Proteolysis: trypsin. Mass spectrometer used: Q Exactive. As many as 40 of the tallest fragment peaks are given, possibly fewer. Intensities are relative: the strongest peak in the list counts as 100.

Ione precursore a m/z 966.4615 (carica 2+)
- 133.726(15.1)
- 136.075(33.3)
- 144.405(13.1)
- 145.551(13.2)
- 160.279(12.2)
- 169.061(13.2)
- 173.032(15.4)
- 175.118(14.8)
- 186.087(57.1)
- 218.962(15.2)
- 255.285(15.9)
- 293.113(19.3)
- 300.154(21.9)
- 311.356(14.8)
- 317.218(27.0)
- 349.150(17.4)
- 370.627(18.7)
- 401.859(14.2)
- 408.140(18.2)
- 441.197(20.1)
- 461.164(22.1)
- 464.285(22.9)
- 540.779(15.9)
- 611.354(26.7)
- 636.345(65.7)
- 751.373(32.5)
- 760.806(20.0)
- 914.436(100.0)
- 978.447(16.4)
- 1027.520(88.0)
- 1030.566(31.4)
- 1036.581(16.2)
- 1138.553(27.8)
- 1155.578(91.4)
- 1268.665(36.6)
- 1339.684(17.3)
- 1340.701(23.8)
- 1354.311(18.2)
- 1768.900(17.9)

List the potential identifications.
GQYEDALQIYDSQVFR (0.99)

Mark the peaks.
175.118: y1 | 636.345: y5 | 751.373: y6 | 914.436: y7 | 1027.520: y8 | 1155.578: y9 | 1268.665: y10 | 186.087: b2 | 349.150: b3 | 1138.553: y9-17 | 169.061: b2-17 | 461.164: b4-17 | 293.113: int. YE | 300.154: int. DAL | 408.140: int. YED | 136.075: immonium Y

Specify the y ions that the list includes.
y1, y5, y6, y7, y8, y9 and y10.

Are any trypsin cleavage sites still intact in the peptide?
No missed cleavages.

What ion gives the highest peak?
m/z: 914.436 | Ion: y7 | Description: the last 7 residues (YDSQVFR), charge 1+